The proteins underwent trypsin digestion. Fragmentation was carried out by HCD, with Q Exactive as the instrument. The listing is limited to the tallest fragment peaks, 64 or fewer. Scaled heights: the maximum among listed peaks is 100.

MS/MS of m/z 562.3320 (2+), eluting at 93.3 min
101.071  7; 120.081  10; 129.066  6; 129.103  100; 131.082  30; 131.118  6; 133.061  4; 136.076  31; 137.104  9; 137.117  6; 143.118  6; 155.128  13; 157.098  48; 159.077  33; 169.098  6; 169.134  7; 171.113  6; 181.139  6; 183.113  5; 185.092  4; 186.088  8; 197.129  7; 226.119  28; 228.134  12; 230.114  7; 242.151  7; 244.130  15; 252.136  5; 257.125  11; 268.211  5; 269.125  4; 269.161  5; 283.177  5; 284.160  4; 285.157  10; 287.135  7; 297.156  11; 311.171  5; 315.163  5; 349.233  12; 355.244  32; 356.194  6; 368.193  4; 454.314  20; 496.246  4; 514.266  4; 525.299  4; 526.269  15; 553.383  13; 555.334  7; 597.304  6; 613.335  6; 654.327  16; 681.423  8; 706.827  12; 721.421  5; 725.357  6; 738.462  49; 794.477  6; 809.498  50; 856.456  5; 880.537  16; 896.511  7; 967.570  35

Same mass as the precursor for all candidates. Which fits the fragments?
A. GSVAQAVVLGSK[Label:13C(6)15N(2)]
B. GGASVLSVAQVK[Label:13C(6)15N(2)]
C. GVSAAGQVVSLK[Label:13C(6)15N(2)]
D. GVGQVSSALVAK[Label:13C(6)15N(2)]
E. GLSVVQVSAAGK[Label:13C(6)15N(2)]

Selected: C, GVSAAGQVVSLK[Label:13C(6)15N(2)].

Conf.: confident, 99%
Peak assignments: y1 (155.128), y2 (268.211), y3 (355.244), y4 (454.314), y5 (553.383), y7 (738.462), y8 (809.498), y9 (880.537), y10 (967.570), b2 (157.098), b3 (244.130), b4 (315.163), b10 (856.456), y1-18 (137.117), b3-18 (226.119), b4-18 (297.156), b5-18 (368.193), a2 (129.103), int(AG) (129.066), int(SA-28) (131.082), int(SA) (159.077), int(GQ) (186.088), int(QV) (228.134), int(SAA) (230.114), int(AGQ) (257.125), int(GQV) (285.157), int(SAAG) (287.135), int(AGQV) (356.194), imm Q (101.071)